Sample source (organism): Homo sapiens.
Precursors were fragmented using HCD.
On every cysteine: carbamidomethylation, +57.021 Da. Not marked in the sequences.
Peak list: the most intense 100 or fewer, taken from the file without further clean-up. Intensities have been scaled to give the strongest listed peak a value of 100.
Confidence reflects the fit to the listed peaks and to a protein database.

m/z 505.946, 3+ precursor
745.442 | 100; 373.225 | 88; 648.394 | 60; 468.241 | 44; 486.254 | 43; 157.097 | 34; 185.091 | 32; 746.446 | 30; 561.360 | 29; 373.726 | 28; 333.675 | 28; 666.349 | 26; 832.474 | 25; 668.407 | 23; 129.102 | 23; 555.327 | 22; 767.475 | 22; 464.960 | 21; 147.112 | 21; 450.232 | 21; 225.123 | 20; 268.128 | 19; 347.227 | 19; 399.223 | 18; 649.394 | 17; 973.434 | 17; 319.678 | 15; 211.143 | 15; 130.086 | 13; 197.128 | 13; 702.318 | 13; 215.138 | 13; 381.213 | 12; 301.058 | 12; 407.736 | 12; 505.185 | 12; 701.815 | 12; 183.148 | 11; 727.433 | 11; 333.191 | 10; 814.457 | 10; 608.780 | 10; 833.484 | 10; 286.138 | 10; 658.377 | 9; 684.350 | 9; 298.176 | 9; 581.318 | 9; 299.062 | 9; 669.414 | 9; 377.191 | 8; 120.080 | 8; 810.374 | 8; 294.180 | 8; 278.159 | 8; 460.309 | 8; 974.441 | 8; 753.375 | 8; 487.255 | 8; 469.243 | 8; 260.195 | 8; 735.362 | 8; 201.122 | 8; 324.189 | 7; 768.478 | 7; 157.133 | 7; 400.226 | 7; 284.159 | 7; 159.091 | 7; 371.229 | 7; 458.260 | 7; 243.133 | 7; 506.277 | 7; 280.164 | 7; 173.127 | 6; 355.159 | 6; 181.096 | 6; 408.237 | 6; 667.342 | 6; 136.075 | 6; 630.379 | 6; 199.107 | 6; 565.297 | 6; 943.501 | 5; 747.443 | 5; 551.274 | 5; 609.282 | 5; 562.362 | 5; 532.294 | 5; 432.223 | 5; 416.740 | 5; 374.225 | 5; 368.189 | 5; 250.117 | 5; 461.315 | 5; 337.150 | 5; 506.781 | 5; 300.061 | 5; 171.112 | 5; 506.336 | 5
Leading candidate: SPLTSPTSPSTLSLK
Posterior probability: 0.95
Formula: C66H114N16O24
Bonds covered: 12 of 14
Precursor neutral mass: 1514.816 Da
Order not fixed by the main ion series: S1-P2, P6-T7
Peak identities:
129.102  y1-H2O
130.086  y1-NH3
147.112  y1
157.097  a2
171.112  internal PT-CO
173.127  internal LS-CO
181.096  internal PT-H2O
183.148  internal PL-CO
185.091  b2
197.128  internal LT-H2O
199.107  internal PT
201.122  internal LS
211.143  internal PL
215.138  internal LT
260.195  y2
268.128  internal TSP-H2O
280.164  b3-H2O
286.138  internal TSP
298.176  b3
347.227  y3
371.229  a4
373.225  y7^2
373.726  y7^2 isotope
374.225  y7^2 2nd isotope
381.213  b4-H2O
399.223  b4
400.226  b4 isotope
407.736  y8-H2O^2
408.237  y8-H2O^2 isotope
416.740  y8^2
458.260  y9-H2O^2
460.309  y4
461.315  y4 isotope
468.241  b5-H2O
469.243  b5-H2O isotope
486.254  b5
487.255  b5 isotope
561.360  y5
562.362  y5 isotope
565.297  b6-H2O
630.379  y6-H2O
648.394  y6
649.394  y6 isotope
666.349  b7-H2O
684.350  b7
727.433  y7-H2O
745.442  y7
746.446  y7 isotope
747.443  y7 2nd isotope
753.375  b8-H2O
814.457  y8-H2O
832.474  y8
833.484  y8 isotope